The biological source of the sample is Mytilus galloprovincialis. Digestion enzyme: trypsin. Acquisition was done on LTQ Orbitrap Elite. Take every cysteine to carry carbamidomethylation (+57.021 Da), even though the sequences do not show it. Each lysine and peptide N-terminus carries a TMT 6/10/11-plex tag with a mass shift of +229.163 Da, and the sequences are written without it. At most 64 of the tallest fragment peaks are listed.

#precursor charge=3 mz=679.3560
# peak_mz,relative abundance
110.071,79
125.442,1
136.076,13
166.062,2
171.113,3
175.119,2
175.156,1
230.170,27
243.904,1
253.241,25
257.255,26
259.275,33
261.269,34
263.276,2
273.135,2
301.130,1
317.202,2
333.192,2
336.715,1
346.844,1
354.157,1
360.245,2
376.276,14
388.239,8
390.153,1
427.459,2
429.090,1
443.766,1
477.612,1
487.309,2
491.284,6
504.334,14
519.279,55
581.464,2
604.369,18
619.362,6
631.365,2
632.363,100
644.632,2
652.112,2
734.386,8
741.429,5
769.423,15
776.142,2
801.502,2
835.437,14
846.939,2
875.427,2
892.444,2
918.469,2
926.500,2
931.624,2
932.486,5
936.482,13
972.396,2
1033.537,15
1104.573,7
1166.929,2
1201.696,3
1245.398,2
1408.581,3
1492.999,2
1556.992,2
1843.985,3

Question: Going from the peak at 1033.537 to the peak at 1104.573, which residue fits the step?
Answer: The peaks are 71.036 apart, matching alanine (A) with residue mass 71.037.

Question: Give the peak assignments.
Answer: 110.071 -> imm H, 136.076 -> imm Y, 230.170 -> tag ion, 273.135 -> internal HY-CO, 301.130 -> internal HY, 317.202 -> b1, 360.245 -> a2, 376.276 -> y1, 388.239 -> b2, 487.309 -> y2-NH3, 491.284 -> a3, 504.334 -> y2, 519.279 -> b3, 604.369 -> a4, 619.362 -> y3, 632.363 -> b4, 734.386 -> y4, 741.429 -> a5, 769.423 -> b5, 835.437 -> y5, 918.469 -> y6-H2O, 932.486 -> b6, 936.482 -> y6, 1033.537 -> y7, 1104.573 -> y8

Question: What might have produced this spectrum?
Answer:
- SAMIHYAPTTDDQK (confidence 0.99)

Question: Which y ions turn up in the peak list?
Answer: y1, y2, y3, y4, y5, y6, y7 and y8.

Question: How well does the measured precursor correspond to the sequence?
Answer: The m/z calculates to 679.3556, so the error is +0.6 ppm.